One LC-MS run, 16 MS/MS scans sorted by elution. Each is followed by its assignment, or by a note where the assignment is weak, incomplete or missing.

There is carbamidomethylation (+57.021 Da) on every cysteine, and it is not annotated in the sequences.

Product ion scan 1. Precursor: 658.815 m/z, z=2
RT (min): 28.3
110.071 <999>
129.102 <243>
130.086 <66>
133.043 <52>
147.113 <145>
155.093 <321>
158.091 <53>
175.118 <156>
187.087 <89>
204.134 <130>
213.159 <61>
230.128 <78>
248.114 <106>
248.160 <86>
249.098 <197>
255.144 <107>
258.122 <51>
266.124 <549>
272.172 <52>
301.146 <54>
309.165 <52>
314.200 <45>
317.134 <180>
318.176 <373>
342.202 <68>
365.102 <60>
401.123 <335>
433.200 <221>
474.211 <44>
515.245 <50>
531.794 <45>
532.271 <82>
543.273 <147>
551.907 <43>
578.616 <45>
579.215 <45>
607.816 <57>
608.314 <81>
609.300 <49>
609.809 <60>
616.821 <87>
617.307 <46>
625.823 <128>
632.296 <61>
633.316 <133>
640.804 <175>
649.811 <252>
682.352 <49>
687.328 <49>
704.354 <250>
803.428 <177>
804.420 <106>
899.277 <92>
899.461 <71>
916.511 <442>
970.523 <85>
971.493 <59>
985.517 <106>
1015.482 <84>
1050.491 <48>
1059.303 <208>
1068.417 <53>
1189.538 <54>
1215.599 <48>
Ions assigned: none
Peptide: not identified

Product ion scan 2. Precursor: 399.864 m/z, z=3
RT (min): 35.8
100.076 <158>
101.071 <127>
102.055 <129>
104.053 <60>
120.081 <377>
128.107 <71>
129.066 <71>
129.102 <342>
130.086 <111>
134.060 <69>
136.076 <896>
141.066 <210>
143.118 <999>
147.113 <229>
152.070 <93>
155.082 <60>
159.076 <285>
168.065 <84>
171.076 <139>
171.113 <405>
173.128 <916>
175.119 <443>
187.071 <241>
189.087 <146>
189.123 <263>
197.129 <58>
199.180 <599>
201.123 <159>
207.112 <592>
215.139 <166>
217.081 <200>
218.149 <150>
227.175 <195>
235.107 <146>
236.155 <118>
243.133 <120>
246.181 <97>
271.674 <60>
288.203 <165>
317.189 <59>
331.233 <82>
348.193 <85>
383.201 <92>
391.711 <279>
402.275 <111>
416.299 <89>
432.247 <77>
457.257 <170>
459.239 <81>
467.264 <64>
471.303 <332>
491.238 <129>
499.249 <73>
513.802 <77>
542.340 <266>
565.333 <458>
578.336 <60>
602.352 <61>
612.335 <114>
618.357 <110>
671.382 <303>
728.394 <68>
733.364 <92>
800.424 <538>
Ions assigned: none
Peptide: unknown

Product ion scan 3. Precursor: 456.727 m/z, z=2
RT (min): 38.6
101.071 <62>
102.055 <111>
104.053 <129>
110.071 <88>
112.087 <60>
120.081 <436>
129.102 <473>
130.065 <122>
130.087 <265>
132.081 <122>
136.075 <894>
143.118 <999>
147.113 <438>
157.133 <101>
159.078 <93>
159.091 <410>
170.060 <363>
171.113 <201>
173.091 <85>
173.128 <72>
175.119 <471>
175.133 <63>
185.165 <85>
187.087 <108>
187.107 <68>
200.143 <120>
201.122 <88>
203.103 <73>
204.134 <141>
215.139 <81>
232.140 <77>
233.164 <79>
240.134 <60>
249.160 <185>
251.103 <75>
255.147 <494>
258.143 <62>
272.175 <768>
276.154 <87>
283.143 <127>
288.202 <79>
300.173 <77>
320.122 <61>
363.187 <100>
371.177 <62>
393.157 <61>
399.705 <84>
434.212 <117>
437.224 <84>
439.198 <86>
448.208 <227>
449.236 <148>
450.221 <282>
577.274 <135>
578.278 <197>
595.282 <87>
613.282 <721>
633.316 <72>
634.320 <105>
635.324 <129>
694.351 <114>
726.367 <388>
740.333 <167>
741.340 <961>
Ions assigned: 147.113 (y1), 276.154 (y2), 363.187 (y3), 450.221 (y4), 613.282 (y5), 726.367 (y6), 300.173 (b2), 129.102 (y1-H2O), 130.087 (y1-NH3), 258.143 (y2-H2O), 272.175 (a2), 448.208 (prec-NH3^2+), 102.055 (imm(E)), 136.075 (imm(Y)), 159.091 (imm(W))
Peptide: WIYSSEK
Probability: 98%
Mods: none
Calculated monoisotopic mass: 911.4389 Da
Matched intensity: 40%

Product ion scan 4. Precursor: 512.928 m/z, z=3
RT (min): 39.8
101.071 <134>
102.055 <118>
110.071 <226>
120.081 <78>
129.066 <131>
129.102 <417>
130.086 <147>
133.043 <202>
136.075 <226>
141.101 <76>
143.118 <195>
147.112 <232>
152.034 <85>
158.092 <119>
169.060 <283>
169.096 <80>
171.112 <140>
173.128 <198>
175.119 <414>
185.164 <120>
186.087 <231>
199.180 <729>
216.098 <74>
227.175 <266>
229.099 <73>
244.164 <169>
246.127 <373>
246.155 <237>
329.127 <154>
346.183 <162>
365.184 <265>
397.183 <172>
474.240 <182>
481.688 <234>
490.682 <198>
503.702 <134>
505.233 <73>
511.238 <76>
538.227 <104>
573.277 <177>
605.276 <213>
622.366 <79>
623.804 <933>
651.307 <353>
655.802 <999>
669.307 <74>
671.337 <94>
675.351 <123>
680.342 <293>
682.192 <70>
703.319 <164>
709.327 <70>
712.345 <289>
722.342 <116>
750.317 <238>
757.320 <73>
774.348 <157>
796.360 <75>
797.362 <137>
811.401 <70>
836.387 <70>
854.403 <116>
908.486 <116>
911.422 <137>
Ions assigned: 175.119 (y1), 246.155 (y2), 397.183 (y6^2+), 511.238 (y8^2+), 605.276 (y10^2+), 655.802 (y11^2+), 712.345 (y12^2+), 227.175 (b2), 158.092 (y1-NH3), 365.184 (y6-CH4SO^2+), 623.804 (y11-CH4SO^2+), 680.342 (y12-CH4SO^2+), 573.277 (b10-NH3^2+), 199.180 (a2), 102.055 (imm(E))
Peptide: ILTSTIDM(ox)RDEAR
Probability: 98%
Mods: oxidation on M8
Calculated monoisotopic mass: 1535.7614 Da
Matched intensity: 42%

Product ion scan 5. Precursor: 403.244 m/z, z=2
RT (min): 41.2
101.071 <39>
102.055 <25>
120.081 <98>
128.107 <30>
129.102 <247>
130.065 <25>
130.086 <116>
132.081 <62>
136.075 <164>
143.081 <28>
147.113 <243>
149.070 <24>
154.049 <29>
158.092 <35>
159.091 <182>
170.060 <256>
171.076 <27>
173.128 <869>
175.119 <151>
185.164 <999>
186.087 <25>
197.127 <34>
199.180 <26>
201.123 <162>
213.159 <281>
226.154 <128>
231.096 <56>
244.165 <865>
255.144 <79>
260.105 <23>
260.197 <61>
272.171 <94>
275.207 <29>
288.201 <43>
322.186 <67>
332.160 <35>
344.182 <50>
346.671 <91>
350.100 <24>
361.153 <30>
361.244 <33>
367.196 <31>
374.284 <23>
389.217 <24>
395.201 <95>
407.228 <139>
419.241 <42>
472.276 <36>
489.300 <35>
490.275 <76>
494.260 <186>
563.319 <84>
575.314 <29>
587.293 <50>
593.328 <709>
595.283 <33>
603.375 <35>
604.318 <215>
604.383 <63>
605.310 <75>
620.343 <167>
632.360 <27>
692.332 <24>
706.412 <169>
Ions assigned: 147.113 (y1), 244.165 (y2), 407.228 (y3), 494.260 (y4), 593.328 (y5), 706.412 (y6), 213.159 (b2), 129.102 (y1-H2O), 130.086 (y1-NH3), 226.154 (y2-H2O), 389.217 (y3-H2O), 575.314 (y5-H2O), 185.164 (a2), 136.075 (imm(Y))
Peptide: VIVSYPK
Probability: 95%
Mods: none
Calculated monoisotopic mass: 804.4745 Da
Matched intensity: 52%

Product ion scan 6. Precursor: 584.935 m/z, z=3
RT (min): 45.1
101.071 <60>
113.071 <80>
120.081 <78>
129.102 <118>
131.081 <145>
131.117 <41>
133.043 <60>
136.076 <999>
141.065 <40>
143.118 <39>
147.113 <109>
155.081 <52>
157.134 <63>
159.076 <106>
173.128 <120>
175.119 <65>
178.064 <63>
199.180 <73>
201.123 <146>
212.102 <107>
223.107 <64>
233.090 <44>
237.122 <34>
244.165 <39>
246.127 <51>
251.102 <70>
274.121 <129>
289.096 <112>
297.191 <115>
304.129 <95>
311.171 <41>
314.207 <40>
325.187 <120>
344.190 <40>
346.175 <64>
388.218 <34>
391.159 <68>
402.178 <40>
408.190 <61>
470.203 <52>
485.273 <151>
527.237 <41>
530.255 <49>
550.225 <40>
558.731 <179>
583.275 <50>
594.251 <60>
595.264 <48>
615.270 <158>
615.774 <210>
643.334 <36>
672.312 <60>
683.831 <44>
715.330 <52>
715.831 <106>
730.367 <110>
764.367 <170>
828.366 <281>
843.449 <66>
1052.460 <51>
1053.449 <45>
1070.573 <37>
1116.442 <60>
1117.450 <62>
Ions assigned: none
Peptide: no confident match

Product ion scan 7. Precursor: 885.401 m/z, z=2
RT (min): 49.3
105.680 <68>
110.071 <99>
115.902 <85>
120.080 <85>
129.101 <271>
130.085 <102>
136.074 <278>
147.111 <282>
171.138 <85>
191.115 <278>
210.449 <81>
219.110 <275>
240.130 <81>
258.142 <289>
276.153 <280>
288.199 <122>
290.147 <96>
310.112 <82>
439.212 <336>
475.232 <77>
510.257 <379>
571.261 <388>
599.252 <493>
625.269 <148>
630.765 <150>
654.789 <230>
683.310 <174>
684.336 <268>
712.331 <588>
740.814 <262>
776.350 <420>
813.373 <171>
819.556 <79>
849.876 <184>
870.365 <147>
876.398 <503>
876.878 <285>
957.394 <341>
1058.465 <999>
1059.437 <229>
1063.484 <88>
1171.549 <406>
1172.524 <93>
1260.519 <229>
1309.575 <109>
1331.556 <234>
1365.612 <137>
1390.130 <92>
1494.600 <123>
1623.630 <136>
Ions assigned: none
Peptide: no peptide assigned

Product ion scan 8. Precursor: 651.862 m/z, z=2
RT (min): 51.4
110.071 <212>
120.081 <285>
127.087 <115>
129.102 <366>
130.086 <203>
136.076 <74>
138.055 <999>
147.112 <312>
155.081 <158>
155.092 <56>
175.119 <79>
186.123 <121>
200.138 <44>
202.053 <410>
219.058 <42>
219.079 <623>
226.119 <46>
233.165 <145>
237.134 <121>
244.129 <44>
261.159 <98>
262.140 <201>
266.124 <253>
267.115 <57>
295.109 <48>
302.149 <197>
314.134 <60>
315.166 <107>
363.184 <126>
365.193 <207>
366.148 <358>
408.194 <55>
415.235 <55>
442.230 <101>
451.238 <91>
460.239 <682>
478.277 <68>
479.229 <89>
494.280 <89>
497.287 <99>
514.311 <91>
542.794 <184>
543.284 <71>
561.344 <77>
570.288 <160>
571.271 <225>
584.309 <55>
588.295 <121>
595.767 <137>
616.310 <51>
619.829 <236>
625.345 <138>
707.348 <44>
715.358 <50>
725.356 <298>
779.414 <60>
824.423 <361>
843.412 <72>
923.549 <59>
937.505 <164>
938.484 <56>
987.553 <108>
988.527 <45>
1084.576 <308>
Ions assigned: none
Peptide: unidentified

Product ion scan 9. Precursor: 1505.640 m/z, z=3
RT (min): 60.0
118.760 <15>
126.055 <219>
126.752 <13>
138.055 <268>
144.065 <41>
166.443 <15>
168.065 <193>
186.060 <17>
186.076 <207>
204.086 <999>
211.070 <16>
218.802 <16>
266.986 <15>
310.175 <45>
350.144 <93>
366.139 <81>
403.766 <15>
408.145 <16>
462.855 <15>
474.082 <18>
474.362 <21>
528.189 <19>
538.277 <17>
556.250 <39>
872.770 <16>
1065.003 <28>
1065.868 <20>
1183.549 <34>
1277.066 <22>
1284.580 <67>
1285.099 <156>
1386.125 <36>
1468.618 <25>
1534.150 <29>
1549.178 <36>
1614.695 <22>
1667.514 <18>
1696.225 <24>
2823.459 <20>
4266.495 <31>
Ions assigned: none
Peptide: unknown

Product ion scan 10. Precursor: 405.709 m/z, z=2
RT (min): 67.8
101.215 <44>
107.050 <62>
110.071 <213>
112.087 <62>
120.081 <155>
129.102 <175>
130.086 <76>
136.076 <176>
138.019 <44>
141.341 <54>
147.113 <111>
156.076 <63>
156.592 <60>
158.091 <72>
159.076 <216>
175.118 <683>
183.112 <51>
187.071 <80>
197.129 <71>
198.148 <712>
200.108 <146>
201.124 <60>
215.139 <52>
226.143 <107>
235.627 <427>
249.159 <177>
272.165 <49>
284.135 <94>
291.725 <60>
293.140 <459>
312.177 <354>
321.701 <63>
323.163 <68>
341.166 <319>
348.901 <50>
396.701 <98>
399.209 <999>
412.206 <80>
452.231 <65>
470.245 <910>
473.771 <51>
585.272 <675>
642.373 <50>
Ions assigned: none
Peptide: unknown

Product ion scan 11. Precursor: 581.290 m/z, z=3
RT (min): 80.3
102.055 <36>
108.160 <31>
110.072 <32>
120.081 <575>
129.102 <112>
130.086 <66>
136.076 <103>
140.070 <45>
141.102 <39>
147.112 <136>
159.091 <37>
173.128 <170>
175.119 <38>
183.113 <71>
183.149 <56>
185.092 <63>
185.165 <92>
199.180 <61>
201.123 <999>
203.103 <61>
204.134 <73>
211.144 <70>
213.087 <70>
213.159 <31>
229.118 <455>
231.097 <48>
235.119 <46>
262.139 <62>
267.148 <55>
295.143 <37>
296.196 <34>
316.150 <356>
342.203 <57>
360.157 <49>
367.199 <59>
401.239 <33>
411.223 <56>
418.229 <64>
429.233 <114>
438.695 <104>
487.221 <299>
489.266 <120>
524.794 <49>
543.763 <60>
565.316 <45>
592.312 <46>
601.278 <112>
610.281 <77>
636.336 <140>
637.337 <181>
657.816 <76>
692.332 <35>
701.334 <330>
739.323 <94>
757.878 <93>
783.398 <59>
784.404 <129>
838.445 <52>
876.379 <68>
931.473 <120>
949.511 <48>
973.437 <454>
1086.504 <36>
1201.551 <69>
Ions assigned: none
Peptide: unidentified

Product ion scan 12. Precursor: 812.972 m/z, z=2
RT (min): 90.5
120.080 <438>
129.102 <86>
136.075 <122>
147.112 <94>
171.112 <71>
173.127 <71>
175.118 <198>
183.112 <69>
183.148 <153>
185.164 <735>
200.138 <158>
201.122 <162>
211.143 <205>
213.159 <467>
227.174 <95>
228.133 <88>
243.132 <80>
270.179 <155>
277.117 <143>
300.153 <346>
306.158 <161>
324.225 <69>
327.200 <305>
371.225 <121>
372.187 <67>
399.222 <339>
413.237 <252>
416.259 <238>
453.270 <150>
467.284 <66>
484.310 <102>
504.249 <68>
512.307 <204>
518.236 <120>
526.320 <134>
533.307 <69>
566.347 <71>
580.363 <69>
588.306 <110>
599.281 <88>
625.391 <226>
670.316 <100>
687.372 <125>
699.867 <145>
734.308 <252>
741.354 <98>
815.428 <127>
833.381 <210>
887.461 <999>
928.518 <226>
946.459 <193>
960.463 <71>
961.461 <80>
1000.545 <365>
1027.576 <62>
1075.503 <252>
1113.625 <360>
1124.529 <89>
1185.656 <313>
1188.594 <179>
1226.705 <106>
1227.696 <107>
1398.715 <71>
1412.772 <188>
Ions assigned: 147.112 (y1), 533.307 (y5), 887.461 (y8), 1000.545 (y9), 1113.625 (y10), 1226.705 (y11), 1412.772 (y13), 213.159 (b2), 270.179 (b3), 399.222 (b4), 512.307 (b5), 625.391 (b6), 129.102 (y1-H2O), 200.138 (y2-H2O), 201.122 (y2-NH3), 185.164 (a2), 371.225 (a4), 484.310 (a5), 300.153 (int IGE), 324.225 (int LLP), 413.237 (int IGEI), 453.270 (int LLPE), 599.281 (int PEQML), 670.316 (int PEQMLA)
Peptide: VIGEILLPEQMLAAK
Probability: 98%
Mods: none
Calculated monoisotopic mass: 1623.9270 Da
Matched intensity: 51%

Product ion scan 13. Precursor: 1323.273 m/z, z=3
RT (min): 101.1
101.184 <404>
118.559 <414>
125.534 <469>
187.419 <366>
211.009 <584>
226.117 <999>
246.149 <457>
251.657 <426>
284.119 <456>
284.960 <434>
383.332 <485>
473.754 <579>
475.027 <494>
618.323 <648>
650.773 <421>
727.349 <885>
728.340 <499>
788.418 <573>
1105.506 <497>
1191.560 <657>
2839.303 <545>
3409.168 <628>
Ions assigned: none
Peptide: no reliable match

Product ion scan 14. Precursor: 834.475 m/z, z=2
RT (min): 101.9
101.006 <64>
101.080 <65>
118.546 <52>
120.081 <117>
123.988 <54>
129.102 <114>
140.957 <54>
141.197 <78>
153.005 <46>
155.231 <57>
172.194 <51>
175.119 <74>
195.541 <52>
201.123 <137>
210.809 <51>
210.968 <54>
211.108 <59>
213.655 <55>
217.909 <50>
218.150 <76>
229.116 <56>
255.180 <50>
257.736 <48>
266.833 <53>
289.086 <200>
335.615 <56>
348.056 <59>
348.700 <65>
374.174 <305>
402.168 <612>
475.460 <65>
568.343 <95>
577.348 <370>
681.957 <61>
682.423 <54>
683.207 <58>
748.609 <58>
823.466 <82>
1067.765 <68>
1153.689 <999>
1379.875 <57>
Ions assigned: 218.150 (y2), 1153.689 (y11), 577.348 (y11^2+), 1379.875 (y13), 289.086 (b2), 402.168 (b3), 129.102 (y1-H2O), 201.123 (y2-NH3), 568.343 (y11-H2O^2+), 374.174 (a3), 229.116 (int DL)
Peptide: (ac)-MDLLPGTILQNVLAK
Probability: 50%

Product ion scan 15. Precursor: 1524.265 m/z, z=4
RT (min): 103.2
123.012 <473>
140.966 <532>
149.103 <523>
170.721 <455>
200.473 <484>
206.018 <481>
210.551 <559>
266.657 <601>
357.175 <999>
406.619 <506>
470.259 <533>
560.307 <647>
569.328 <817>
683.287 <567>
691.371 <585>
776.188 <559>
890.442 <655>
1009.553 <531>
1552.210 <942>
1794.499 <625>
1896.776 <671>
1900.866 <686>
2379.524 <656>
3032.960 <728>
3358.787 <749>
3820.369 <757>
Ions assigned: none
Peptide: no peptide assigned

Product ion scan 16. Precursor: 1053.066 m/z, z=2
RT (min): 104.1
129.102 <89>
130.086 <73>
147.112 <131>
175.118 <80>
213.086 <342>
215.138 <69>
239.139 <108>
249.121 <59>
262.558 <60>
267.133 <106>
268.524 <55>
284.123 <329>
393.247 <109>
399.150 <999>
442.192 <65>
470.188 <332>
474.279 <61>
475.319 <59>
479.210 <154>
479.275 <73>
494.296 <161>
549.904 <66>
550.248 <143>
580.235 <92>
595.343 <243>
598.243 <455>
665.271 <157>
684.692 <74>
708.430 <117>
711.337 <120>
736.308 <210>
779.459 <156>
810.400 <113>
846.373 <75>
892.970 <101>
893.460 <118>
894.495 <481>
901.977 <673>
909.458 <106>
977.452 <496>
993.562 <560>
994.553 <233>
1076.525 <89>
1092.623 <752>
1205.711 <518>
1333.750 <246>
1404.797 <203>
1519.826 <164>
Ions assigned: none
Peptide: no reliable match

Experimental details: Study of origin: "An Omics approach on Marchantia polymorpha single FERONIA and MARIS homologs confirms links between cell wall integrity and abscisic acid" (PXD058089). Species sampled: Marchantia polymorpha. The protease here was trypsin. The fragmentation method was HCD, and the measurements were made on Q Exactive Plus.